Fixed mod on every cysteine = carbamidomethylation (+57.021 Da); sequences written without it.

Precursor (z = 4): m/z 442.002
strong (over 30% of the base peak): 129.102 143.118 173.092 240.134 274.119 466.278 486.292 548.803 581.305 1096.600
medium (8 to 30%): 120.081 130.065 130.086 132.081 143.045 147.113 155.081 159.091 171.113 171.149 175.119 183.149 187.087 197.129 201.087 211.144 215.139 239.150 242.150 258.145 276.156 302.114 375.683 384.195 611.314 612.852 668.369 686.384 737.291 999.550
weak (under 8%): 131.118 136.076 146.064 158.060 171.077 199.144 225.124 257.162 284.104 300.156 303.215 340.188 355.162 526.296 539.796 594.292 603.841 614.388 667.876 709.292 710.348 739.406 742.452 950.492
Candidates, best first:
1. VAEIQKPGAEQKPLEK 99%
Molecular formula: C78H133N21O25; Calculated monoisotopic mass: 1763.9781 Da; Matched intensity: 38%; Backbone bonds with an ion: 10 of 15; Stretches of unproven order: V1-A2, I4-Q5, G8-E10, P13-L14
Fragment matches: 147.113 [y1], 276.156 [y2], 486.292 [y4], 614.388 [y5], 742.452 [y6], 999.550 [y9], 1096.600 [y10], 548.803 [y10^2+], 612.852 [y11^2+], 171.113 [b2], 300.156 [b3], 129.102 [y1-H2O], 130.086 [y1-NH3], 258.145 [y2-H2O], 539.796 [y10-H2O^2+], 603.841 [y11-H2O^2+], 667.876 [y12-H2O^2+], 668.369 [y12-NH3^2+], 143.118 [a2], 340.188 [internal-PLE], 355.162 [internal-PGAE], 611.314 [internal-PGAEQK]

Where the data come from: Species sampled: Solanum lycopersicum. Conditions of this sample: strain: Micro-Tom; material: stamens from 10 mm floral buds. Protein cleavage by trypsin. The mass spectrometer was Q Exactive.